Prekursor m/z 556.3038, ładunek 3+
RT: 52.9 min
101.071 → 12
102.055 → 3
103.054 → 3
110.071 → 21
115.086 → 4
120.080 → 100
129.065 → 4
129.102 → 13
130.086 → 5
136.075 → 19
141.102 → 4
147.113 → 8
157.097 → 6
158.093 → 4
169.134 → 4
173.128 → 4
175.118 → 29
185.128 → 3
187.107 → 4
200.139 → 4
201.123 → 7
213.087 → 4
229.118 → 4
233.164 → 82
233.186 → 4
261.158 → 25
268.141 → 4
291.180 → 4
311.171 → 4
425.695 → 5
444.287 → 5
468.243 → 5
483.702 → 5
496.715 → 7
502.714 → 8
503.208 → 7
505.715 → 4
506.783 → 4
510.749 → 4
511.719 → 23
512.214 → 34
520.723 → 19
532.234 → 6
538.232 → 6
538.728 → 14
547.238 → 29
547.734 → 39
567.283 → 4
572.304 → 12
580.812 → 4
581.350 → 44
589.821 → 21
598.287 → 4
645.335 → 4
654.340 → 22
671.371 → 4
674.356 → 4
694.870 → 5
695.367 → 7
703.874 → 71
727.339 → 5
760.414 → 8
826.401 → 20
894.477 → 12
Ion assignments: {"175.118": "y1", "444.287": "y4", "581.350": "y5", "291.180": "y5 2+", "894.477": "y8", "589.821": "y10 2+", "654.340": "y11 2+", "703.874": "y12 2+", "760.414": "y13 2+", "261.158": "b2", "158.093": "y1-NH3", "580.812": "y10-H2O 2+", "645.335": "y11-H2O 2+", "694.870": "y12-H2O 2+", "695.367": "y12-NH3 2+", "233.164": "a2", "201.123": "internal VE-CO", "229.118": "internal VE", "101.071": "imm. Q", "102.055": "imm. E", "110.071": "imm. H", "120.080": "imm. F"}
Best match: FIVEQRPTDHGLVR
Chance of being right: 0.99
Chemical formula: C74H119N23O21; Precursor mass error: -3.3 ppm; Share of listed intensity explained: 57%; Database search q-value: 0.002; Order taken from the database: Q5-R6, P7-D9, G11-V13

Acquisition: Enzyme used for proteolysis: trypsin. Recorded with HCD fragmentation (instrument: Q Exactive).